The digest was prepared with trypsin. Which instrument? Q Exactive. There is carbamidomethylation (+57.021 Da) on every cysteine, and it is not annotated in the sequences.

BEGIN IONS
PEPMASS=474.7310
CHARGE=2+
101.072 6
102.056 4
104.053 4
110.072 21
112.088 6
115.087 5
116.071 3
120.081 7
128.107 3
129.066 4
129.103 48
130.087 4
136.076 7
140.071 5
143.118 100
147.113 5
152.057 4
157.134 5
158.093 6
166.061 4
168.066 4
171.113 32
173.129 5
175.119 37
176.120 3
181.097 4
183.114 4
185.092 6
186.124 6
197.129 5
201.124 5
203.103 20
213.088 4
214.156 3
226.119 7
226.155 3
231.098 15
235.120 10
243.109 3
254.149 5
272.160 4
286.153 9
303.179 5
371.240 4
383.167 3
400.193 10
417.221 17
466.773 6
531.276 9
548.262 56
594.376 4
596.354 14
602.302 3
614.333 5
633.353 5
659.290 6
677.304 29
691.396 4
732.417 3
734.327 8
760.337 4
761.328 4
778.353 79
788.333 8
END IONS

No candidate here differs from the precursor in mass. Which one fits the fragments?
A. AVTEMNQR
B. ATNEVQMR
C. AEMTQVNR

Answer: A, AVTEMNQR. How many b and y ions match? 8 for A, 1 for B and 1 for C.

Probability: 99%
Identified fragments: 101.072 -> imm. Q | 102.056 -> imm. E | 104.053 -> imm. M | 112.088 -> imm. R-NH3 | 143.118 -> a2+ | 158.093 -> y1-NH3+ | 171.113 -> b2+ | 173.129 -> VT-CO internal | 175.119 -> y1+ | 176.120 -> y1+ isotope | 183.114 -> VT-H2O internal | 201.124 -> VT internal | 203.103 -> TE-CO internal | 213.088 -> TE-H2O internal | 231.098 -> TE internal | 243.109 -> NQ internal | 254.149 -> b3-H2O+ | 272.160 -> b3+ | 286.153 -> y2-NH3+ | 303.179 -> y2+ | 400.193 -> y3-NH3+ | 417.221 -> y3+ | 548.262 -> y4+ | 659.290 -> y5-H2O+ | 677.304 -> y5+ | 760.337 -> y6-H2O+ | 761.328 -> y6-NH3+ | 778.353 -> y6+